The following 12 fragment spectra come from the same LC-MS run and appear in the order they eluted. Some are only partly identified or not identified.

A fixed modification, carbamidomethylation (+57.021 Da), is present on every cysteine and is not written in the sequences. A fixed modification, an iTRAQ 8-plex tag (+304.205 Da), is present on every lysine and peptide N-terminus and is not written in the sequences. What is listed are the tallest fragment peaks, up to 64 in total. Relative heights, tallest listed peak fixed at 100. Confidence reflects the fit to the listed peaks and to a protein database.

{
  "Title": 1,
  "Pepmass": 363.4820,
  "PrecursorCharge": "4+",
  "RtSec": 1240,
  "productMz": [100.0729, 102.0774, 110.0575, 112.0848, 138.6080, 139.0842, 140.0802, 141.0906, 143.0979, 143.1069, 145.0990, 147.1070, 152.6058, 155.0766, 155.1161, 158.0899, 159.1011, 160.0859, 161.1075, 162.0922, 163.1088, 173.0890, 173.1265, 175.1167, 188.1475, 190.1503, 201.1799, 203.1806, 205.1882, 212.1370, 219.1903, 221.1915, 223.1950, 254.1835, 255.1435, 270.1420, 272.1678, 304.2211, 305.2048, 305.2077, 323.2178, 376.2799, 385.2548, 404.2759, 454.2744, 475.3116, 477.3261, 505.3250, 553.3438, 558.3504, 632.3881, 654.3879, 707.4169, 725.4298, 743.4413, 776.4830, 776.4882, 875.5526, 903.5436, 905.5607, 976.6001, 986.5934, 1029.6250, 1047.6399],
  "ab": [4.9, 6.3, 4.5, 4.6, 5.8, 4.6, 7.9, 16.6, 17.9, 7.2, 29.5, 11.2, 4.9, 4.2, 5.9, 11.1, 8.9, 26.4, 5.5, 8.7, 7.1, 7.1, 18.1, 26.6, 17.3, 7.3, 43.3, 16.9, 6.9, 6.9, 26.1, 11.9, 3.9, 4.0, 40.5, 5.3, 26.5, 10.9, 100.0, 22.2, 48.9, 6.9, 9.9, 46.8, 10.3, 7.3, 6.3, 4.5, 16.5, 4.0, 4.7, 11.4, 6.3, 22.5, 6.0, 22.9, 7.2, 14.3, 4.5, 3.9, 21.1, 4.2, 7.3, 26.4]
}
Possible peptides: not identified

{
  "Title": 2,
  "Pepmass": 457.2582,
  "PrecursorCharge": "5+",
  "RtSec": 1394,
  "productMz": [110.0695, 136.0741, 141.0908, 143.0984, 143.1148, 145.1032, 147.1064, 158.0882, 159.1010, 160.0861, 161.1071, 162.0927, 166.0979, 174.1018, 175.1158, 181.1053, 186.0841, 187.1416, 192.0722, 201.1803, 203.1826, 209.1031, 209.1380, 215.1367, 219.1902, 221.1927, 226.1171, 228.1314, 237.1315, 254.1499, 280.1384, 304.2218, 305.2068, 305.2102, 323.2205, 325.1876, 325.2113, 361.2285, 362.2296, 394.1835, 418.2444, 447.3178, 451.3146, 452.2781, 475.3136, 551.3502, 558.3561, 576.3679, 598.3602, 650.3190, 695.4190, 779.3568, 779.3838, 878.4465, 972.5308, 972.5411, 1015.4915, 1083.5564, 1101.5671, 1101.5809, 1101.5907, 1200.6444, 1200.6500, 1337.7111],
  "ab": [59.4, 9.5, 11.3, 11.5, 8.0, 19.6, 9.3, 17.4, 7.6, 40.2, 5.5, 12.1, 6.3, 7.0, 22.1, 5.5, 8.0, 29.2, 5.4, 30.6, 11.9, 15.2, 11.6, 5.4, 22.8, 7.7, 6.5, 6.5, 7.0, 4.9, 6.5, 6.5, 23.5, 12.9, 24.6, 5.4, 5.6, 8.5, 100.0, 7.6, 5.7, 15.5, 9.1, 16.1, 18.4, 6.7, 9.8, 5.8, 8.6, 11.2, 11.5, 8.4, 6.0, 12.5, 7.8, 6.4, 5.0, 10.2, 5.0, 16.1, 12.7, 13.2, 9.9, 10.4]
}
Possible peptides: no reliable match

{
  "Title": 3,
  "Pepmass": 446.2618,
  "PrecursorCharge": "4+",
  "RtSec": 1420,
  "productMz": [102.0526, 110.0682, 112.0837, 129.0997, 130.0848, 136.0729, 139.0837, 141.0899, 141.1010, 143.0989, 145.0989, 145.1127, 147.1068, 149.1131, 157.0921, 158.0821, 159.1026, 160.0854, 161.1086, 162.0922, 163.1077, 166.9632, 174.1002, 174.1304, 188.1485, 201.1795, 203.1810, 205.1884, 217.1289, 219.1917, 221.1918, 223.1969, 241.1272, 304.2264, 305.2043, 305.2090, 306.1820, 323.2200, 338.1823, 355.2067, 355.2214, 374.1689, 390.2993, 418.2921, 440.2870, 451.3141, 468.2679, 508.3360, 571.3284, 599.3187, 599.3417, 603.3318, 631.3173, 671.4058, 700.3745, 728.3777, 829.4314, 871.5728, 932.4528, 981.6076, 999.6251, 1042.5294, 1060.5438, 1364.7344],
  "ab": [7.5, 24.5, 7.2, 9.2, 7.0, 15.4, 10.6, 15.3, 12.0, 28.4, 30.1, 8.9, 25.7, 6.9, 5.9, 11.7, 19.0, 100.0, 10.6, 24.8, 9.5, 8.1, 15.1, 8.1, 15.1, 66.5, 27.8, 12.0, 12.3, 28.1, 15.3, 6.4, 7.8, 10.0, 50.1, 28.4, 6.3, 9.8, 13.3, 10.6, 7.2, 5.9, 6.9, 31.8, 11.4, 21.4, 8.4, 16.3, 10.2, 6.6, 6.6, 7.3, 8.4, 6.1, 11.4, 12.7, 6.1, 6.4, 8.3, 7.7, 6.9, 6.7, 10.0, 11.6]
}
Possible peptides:
#1 IPTRPFEEGK (0.35)
#2 another sequence or form (0.65)
Peak labels:
m/z 451.3141: y1
m/z 508.3360: y2
m/z 1364.7344: y9
m/z 418.2921: b1
m/z 390.2993: a1

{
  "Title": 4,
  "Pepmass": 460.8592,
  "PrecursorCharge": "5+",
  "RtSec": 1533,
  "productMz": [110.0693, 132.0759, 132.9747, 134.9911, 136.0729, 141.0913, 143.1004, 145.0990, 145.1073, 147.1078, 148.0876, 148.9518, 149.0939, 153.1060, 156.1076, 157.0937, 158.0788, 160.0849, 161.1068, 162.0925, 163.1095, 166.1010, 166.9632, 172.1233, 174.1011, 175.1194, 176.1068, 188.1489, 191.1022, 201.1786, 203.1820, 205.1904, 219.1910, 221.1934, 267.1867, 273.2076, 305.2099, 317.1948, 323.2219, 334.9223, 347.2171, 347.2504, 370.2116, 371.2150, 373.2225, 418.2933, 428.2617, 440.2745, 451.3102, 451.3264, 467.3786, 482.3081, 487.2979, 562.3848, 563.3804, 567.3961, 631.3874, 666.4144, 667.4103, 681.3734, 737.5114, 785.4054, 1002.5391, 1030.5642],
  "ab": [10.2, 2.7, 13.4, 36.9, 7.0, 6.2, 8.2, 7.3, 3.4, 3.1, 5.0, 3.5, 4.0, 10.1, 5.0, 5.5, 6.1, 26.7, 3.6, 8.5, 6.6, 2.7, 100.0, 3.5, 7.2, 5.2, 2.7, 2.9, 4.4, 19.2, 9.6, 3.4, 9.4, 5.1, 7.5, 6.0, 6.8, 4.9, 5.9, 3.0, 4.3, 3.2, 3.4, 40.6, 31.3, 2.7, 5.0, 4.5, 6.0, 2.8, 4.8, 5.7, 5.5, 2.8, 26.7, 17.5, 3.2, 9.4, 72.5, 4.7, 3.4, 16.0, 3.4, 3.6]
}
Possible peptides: no confident match

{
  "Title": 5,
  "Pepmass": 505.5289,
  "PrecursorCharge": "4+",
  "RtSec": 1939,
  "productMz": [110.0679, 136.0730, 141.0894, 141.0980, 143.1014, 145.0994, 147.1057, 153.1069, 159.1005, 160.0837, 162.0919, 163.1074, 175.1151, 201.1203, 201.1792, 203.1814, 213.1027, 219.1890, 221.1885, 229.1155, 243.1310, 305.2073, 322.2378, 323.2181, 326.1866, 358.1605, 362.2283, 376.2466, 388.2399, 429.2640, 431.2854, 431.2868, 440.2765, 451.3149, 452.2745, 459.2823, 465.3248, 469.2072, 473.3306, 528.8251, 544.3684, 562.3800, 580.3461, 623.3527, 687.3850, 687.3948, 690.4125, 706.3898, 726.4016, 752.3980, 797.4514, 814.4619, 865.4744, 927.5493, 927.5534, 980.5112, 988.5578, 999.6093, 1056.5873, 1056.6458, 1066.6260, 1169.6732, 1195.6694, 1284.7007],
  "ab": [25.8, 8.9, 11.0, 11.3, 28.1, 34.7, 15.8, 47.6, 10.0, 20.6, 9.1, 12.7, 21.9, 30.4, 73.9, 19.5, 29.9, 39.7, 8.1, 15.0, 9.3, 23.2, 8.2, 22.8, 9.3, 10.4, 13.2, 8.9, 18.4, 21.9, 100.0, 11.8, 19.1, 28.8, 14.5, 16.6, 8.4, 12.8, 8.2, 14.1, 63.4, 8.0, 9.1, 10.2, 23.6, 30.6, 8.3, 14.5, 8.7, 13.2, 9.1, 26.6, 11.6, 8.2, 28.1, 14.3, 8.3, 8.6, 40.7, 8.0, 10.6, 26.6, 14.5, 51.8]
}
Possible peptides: unknown

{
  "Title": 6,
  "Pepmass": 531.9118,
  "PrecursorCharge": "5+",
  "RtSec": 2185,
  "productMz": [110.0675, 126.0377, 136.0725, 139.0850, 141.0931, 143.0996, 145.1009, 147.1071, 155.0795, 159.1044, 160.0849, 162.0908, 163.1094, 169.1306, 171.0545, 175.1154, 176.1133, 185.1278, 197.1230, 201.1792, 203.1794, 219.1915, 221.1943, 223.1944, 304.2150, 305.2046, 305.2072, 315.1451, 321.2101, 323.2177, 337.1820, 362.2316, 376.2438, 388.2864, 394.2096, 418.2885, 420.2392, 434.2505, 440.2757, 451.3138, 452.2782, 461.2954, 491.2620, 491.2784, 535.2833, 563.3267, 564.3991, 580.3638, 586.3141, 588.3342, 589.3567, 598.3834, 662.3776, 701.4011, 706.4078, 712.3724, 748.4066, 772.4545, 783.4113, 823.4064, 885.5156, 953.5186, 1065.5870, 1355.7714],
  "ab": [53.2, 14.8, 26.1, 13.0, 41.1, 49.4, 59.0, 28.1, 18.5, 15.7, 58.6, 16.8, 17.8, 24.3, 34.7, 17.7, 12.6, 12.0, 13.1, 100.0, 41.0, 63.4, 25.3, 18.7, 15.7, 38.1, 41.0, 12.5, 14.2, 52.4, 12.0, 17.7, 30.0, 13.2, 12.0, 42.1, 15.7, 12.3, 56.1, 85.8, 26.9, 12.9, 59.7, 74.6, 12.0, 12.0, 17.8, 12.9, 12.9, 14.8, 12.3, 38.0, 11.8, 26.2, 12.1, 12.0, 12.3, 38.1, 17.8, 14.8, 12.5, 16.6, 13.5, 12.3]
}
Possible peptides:
#1 ADPLALAAEKDGTPVFK (0.80)
#2 another sequence or form (0.20)
Peak labels:
m/z 451.3138: y1
m/z 598.3834: y2
m/z 376.2438: b1
m/z 491.2784: b2
m/z 588.3342: b3
m/z 701.4011: b4
m/z 772.4545: b5
m/z 885.5156: b6

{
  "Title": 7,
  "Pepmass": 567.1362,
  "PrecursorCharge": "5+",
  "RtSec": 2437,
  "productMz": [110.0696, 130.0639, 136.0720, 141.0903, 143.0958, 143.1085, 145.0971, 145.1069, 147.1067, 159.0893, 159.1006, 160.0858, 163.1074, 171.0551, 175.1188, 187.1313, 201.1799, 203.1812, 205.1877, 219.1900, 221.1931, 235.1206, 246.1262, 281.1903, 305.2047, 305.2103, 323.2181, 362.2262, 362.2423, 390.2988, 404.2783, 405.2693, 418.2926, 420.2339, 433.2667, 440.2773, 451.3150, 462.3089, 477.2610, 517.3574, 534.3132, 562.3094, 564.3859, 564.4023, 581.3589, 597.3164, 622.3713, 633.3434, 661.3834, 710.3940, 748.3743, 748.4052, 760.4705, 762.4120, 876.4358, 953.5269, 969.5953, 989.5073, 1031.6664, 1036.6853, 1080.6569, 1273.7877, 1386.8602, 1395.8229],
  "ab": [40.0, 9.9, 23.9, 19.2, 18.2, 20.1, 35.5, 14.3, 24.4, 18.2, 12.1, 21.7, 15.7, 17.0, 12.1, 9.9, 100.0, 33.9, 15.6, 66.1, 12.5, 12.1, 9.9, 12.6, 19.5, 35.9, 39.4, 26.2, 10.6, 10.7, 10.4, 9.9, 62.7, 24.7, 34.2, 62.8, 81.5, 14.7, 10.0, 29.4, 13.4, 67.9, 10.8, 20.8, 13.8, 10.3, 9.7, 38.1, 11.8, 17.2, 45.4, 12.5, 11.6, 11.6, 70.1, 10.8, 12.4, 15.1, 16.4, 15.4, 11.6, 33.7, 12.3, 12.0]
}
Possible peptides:
#1 SKVIYQSLEGAVQAGQLK (0.45)
#2 another sequence or form (0.55)
Peak labels:
m/z 451.3150: y1
m/z 564.4023: y2
m/z 462.3089: b3^2+
m/z 1036.6853: b4
m/z 305.2103: intact tag

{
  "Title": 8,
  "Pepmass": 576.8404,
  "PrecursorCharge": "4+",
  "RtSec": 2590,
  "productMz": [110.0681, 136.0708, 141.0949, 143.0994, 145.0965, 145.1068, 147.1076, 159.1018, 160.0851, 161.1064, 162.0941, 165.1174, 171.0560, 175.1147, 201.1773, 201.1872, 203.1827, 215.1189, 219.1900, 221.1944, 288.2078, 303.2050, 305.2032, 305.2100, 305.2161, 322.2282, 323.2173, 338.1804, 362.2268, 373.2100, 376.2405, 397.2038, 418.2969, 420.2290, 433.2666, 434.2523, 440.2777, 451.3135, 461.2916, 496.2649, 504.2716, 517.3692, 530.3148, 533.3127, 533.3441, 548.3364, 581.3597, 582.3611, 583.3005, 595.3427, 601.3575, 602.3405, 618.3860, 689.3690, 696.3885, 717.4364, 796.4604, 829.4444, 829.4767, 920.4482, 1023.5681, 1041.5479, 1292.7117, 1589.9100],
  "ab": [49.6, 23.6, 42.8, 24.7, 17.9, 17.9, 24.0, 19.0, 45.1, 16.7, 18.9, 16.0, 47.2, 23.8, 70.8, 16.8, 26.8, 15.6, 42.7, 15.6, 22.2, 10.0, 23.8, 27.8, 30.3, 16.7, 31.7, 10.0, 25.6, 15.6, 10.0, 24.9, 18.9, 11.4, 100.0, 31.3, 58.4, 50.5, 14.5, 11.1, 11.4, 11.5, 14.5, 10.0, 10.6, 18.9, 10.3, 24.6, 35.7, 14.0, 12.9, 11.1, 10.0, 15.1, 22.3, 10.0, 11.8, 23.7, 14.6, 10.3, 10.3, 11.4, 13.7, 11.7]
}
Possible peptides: no confident match

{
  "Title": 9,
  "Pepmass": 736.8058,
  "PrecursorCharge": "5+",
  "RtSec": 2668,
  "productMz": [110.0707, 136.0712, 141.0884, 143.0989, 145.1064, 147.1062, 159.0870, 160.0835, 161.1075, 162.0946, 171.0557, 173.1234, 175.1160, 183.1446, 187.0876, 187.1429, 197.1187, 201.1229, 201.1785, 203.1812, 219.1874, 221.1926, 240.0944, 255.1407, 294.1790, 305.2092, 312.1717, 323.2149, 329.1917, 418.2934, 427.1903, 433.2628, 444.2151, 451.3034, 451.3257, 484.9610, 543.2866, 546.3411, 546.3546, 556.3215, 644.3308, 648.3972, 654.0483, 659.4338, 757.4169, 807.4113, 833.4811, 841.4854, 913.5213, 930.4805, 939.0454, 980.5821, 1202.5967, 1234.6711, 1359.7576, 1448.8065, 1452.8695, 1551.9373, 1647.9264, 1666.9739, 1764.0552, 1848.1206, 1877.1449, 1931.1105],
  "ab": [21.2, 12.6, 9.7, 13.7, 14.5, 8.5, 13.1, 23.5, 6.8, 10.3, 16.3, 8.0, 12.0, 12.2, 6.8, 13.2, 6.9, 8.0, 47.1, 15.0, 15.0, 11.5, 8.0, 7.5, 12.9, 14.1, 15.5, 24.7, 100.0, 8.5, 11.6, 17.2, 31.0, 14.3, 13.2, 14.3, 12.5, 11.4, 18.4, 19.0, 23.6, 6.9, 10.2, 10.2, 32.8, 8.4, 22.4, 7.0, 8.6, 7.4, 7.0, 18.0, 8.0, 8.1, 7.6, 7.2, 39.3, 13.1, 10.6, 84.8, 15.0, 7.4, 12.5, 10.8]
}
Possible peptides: unknown

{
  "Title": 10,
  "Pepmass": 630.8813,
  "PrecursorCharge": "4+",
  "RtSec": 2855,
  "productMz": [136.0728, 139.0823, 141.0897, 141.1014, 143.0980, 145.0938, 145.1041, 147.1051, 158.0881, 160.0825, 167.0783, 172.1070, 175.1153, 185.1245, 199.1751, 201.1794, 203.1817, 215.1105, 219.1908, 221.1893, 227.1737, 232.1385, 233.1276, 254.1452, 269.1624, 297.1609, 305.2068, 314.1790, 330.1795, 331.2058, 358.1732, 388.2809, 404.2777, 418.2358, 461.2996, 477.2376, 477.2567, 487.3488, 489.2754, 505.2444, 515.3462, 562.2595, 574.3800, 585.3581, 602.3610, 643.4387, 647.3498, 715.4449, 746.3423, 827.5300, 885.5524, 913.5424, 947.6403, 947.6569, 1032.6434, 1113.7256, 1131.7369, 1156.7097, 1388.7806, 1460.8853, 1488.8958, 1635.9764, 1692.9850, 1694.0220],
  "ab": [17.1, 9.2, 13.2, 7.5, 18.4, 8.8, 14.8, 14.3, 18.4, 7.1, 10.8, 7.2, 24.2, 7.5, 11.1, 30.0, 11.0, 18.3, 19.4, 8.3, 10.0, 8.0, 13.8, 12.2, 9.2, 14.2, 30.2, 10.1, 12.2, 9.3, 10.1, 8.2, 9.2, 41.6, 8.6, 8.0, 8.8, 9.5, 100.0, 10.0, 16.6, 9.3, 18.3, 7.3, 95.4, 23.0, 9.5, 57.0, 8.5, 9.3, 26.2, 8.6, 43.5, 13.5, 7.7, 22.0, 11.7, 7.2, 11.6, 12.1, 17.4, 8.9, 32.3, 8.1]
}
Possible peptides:
#1 PIKPSPPYFGLLLASVGR (0.90)
Peak labels:
m/z 232.1385: y2
m/z 331.2058: y3
m/z 418.2358: y4
m/z 489.2754: y5
m/z 602.3610: y6
m/z 715.4449: y7
m/z 885.5524: y9
m/z 515.3462: b2
m/z 947.6569: b3
m/z 1131.7369: b5
m/z 1488.8958: b8
m/z 1635.9764: b9
m/z 1692.9850: b10
m/z 215.1105: y2-NH3
m/z 314.1790: y3-NH3
m/z 1113.7256: b5-H2O
m/z 487.3488: a2
m/z 227.1737: internal LL
m/z 358.1732: internal PPY
m/z 505.2444: internal PPYF
m/z 562.2595: internal PPYFG
m/z 643.4387: internal IKP
m/z 136.0728: Imm-Y

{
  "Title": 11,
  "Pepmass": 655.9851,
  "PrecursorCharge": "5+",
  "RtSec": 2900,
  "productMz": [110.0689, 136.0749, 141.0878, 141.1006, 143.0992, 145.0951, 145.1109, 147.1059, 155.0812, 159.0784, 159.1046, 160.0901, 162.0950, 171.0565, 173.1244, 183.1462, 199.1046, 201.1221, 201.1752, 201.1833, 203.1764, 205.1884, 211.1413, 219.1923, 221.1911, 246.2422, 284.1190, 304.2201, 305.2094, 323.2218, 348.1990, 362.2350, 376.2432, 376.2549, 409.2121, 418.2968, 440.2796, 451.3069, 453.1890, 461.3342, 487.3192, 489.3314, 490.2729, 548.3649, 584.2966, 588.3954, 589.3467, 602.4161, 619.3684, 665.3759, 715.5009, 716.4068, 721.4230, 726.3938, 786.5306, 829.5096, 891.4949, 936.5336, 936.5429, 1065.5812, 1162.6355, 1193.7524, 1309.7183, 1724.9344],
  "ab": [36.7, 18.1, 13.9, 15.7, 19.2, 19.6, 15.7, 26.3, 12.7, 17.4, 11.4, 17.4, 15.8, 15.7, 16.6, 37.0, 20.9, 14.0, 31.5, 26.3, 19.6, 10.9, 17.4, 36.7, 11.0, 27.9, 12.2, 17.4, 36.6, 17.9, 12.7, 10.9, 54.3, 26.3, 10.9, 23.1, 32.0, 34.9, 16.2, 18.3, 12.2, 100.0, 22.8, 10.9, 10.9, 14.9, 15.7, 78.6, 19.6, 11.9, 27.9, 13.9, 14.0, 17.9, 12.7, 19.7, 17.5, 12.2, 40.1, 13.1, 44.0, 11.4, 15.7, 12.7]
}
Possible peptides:
#1 AIILAAAPGEKLPLFPEPLHVFAPR (0.90)
Peak labels:
m/z 490.2729: y4
m/z 589.3467: y5
m/z 726.3938: y6
m/z 936.5429: y8
m/z 1065.5812: y9
m/z 1162.6355: y10
m/z 1309.7183: y11
m/z 376.2549: b1
m/z 489.3314: b2
m/z 602.4161: b3
m/z 715.5009: b4
m/z 786.5306: b5
m/z 461.3342: a2
m/z 619.3684: internal GEK
m/z 665.3759: internal PLHVFA
m/z 829.5096: internal PGEKL
m/z 110.0689: Imm-H
m/z 305.2094: intact tag

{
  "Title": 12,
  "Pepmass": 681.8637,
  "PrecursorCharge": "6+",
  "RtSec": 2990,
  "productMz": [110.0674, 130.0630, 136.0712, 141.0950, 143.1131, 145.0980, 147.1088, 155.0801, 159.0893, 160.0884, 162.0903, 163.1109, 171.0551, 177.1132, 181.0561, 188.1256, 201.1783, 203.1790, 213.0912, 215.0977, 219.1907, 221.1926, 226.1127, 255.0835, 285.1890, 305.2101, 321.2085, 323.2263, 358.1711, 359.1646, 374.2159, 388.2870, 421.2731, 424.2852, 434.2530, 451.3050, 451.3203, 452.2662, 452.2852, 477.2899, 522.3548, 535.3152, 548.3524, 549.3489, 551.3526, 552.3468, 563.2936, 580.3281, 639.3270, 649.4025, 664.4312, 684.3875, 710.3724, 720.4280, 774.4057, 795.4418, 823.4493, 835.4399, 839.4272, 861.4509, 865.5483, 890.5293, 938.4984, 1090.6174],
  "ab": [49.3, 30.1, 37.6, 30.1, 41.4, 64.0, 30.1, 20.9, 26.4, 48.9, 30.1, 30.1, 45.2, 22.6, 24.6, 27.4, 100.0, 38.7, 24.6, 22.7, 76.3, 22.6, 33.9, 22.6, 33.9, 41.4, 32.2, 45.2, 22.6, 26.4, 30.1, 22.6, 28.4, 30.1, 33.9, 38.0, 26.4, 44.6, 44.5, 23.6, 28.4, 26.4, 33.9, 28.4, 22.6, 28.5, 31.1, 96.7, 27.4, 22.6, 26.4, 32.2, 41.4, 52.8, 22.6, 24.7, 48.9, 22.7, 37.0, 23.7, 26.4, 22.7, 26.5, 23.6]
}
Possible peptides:
#1 FQMQVLPQCGHAVHEDAPDKVAEAVATFLIR (0.90)
Peak labels:
m/z 548.3524: y4
m/z 649.4025: y5
m/z 720.4280: y6
m/z 890.5293: y8
m/z 1090.6174: y10
m/z 452.2852: b1
m/z 580.3281: b2
m/z 839.4272: b4
m/z 938.4984: b5
m/z 424.2852: a1
m/z 552.3468: a2
m/z 110.0674: Imm-H
m/z 305.2101: intact tag

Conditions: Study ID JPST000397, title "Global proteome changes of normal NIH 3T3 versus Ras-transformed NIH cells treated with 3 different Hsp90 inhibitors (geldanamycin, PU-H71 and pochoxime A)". The material is from Mus musculus. Recorded for this sample: material: cultured fibroblast cells; time: 24 h treatment; medium: DMEM with 10% fetal bovine serum; mixed in run: normal NIH-3T3 and Ras-transformed NIH-3T3 cells treated with vehicle (DMSO), geldanamycin, PU-H71 or pochoxime A. Digestion: trypsin. Acquisition was done on TripleTOF 5600.